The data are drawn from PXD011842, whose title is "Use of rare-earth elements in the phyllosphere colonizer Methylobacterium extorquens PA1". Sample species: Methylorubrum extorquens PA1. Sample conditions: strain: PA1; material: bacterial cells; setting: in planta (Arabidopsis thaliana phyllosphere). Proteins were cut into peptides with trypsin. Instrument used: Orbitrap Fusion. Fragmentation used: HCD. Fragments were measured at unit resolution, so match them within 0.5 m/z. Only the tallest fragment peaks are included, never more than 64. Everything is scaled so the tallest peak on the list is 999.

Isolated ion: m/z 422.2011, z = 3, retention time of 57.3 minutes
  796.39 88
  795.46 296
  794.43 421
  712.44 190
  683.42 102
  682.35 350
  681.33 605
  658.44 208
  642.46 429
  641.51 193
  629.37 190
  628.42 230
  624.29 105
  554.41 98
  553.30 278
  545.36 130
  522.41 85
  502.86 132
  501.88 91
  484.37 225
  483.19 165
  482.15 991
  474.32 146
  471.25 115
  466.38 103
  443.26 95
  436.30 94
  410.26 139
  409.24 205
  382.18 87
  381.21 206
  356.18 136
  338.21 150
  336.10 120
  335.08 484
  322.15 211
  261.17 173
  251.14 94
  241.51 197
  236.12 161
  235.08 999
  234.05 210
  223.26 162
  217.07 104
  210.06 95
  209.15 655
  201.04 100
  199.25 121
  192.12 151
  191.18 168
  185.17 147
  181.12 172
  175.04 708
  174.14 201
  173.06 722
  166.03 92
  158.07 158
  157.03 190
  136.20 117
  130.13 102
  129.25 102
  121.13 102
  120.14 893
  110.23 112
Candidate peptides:
1. DFAHLGAAFC[Carbamidomethyl]R: very strong, 99%
PTMs: carbamidomethylation on C10
Calculated mass: 1263.5819 Da
Share of listed intensity explained: 44%
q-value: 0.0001
Order not shown by the fragments: D1-F2, A3-H4
Peak labels: 175.04 is y1, 335.08 is y2, 482.15 is y3, 553.30 is y4, 624.29 is y5, 681.33 is y6, 794.43 is y7, 501.88 is y9(2+), 471.25 is b4, 712.44 is b7, 235.08 is a2, 110.23 is Imm-H, 120.14 is Imm-F, 483.19 is y3+i, 554.41 is y4+i, 682.35 is y6+i